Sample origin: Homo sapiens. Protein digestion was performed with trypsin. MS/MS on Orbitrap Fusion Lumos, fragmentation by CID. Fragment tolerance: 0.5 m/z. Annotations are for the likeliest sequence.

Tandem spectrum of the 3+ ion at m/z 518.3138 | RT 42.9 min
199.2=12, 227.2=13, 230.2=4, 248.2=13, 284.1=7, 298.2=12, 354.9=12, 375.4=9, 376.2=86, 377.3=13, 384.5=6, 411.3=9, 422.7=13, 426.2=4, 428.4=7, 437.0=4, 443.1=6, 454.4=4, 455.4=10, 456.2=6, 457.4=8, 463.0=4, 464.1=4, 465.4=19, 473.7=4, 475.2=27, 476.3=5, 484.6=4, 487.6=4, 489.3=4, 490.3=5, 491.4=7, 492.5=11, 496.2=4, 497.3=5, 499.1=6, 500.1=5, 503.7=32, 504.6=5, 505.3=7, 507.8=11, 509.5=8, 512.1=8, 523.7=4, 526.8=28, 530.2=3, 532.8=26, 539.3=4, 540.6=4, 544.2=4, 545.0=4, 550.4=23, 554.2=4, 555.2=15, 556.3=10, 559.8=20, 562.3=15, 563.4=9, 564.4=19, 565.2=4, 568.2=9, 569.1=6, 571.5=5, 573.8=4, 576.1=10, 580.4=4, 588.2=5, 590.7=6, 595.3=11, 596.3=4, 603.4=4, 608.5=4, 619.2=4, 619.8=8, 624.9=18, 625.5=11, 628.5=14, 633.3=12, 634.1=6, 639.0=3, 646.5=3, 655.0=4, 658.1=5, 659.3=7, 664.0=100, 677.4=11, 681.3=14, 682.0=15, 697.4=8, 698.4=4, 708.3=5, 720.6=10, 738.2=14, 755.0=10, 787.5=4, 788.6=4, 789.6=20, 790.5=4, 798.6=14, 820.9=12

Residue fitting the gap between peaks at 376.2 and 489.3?
Spacing 113.1 -> leucine or isoleucine (L/I), residue mass 113.1.

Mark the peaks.
376.2 is y(1) +K[TMT6plex] | 489.3 is y(2) +L | 457.4 is y(6) 2+ | 507.8 is y(7) 2+ +T | 564.4 is y(8) 2+ +I | 628.5 is y(9) 2+ +Q | 664.0 is y(10) 2+ +A | 720.6 is y(11) 2+ +L | 227.2 is b(2) +IL | 298.2 is b(3) +A | 426.2 is b(4) +Q | 539.3 is b(5) +I | 697.4 is b(7) +TG | 798.6 is b(8) +T | 532.8 is b(10) 2+ +EH | 199.2 is a(2) | 377.3 is y(1) M+1 | 698.4 is b(7) M+1

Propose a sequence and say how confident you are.
  ILAQITGTEHLK[TMT6plex] (confidence 0.99)

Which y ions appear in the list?
y1, y2, y6, y7, y8, y9, y10 and y11.

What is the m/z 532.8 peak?
Peak m/z 532.8 -> b(10) 2+: the first 10 residues (ILAQITGTEH), charge 2+.

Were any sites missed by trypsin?
Count: 0.